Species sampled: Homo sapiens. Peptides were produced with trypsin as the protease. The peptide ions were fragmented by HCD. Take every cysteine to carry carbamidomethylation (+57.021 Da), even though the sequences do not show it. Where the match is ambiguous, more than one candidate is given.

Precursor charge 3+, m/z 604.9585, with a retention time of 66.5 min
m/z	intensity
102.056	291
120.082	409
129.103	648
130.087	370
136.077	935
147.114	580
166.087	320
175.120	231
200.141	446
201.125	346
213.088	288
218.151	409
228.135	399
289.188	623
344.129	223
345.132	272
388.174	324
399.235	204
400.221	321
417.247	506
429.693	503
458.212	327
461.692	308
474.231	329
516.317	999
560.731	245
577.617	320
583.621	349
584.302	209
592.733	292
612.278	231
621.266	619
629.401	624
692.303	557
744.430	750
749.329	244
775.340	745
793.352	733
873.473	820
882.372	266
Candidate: YGREDATM[Oxidation]EDIVQAAK
How sure: very strong, 99%
Modifications: oxidation on M8; Theoretical neutral mass: 1811.8360 Da; Precursor mass error: +9.7 ppm; Precursor neutral mass: 1811.854 Da; Order not fixed by the main ion series: Y1-D5
Peak annotations: 102.056 Imm-E | 129.103 y1-H2O | 130.087 y1-NH3 | 136.077 Imm-Y | 147.114 y1 | 200.141 y2-H2O | 201.125 y2-NH3 | 218.151 y2 | 228.135 VQ internal | 289.188 y3 | 388.174 b7-H2O++ | 399.235 y4-H2O | 400.221 y4-NH3 | 417.247 y4 | 461.692 b8-H2O++ | 516.317 y5 | 583.621 parent-CH4SO+++ | 592.733 b10++ | 621.266 b5 | 629.401 y6 | 692.303 b6 | 744.430 y7 | 775.340 b7-H2O | 793.352 b7 | 873.473 y8